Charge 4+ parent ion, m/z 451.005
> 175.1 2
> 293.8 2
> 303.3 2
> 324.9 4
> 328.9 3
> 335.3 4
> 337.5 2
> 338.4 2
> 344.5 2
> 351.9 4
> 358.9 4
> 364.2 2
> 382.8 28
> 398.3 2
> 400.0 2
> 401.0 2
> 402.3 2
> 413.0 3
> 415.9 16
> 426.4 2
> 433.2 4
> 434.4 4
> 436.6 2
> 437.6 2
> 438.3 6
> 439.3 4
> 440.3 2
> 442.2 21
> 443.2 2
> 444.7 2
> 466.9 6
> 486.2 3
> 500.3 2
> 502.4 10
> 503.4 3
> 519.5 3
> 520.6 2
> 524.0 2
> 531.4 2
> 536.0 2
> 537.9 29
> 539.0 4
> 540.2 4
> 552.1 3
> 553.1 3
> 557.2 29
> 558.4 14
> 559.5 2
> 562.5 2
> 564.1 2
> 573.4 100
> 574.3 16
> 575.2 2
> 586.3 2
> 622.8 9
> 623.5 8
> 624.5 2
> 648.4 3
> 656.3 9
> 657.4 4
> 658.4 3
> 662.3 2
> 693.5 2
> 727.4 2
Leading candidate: KLDEAVAAAHLEHLGVK, secure
Explained intensity: 61%
Cleavages seen: 6 of 16
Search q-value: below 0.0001
Peaks accounted for: y8++ = 466.9, y9++ = 502.4, y10++ = 537.9, y11++ = 573.4, y11+++ = 382.8, y12++ = 622.8, b4 = 486.2, b5 = 557.2, b6 = 656.3, b7 = 727.4, y12+++ or y4 = 415.9, b5 iso1 = 558.4, b6 iso1 = 657.4

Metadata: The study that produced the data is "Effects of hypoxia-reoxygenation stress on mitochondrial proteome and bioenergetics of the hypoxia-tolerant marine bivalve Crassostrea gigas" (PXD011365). Species of origin: Magallana gigas. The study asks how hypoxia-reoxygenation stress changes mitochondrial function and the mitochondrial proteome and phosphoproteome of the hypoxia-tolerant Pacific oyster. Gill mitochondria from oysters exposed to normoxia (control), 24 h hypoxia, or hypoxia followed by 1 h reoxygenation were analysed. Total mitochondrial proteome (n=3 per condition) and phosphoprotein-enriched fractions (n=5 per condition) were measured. Sample conditions: material: gill mitochondria; extract: phosphoprotein-enriched mitochondrial proteins. Proteins were digested with trypsin. Fragment m/z values are accurate only to about 0.5.